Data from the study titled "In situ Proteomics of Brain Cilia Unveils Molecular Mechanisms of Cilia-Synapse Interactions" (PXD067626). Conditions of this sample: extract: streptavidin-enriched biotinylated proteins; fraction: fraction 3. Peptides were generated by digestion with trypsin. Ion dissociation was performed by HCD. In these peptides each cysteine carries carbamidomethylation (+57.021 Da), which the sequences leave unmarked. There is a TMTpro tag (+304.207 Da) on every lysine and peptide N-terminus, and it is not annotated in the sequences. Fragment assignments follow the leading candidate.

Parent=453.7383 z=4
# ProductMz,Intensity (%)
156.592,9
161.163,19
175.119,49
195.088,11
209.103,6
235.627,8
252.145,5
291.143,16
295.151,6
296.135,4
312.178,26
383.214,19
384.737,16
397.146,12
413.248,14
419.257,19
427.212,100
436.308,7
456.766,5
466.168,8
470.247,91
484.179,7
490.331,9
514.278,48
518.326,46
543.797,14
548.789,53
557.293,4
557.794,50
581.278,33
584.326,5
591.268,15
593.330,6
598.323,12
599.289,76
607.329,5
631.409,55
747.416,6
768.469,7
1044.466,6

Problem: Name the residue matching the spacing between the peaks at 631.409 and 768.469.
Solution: A gap of 137.060 fits histidine (H), residue mass 137.059.

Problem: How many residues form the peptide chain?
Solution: 14 amino acid residues.

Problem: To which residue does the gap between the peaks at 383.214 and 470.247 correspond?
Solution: The gap comes to 87.033. The residue that fits is serine (S), residue mass 87.032.

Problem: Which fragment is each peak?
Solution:
470.25	y4
599.29	y5
631.41	b3
548.79	b8-H2O++
557.79	b8++
175.12	y1
514.28	b7++
518.33	b2
581.28	y5-H2O
312.18	y2
419.26	b1
383.21	y3
384.74	b4++
291.14	y5-H2O++
591.27	y11++
413.25	b5++
598.32	b9-H2O++
397.15	internal HGSD
195.09	internal HG
490.33	a2
156.59	y2++
235.63	y4++
768.47	b4
295.15	y2-NH3
1044.47	y10
209.10	internal AH
607.33	b9++
456.77	b6++
296.14	y11++++

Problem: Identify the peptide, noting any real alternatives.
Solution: NVIHGSDSVESAHR, 0.99